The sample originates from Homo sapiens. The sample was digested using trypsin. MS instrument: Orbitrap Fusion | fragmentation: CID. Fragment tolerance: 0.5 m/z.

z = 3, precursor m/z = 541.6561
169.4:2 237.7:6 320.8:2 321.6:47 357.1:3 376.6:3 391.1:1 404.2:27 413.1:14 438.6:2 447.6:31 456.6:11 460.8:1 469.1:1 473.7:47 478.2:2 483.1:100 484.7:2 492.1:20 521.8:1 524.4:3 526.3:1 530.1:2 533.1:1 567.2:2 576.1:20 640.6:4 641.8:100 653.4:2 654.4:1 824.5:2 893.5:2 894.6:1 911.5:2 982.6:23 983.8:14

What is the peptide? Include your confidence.
  [+229.1629]-PEPTK[+42.0106]SAPAPK[+229.1629], very high, 99%

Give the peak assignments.
376.6 -> y1, 473.7 -> y2, 237.7 -> y2²⁺, 641.8 -> y4, 321.6 -> y4²⁺, 357.1 -> y5²⁺, 413.1 -> b5²⁺, 982.6 -> b7, 492.1 -> b7²⁺, 576.1 -> b9²⁺, 438.6 -> b2-H2O, 404.2 -> b5-H2O²⁺, 447.6 -> b6-H2O²⁺, 483.1 -> b7-H2O²⁺, 567.2 -> b9-H2O²⁺, 456.6 -> b2 or b6²⁺

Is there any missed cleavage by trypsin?
It has none.

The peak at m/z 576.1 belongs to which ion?
Ion b9²⁺ is the peak at m/z 576.1: the first 9 residues (PEPTKSAPA), charge 2+.

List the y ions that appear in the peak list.
y1, y2, y4 and y5.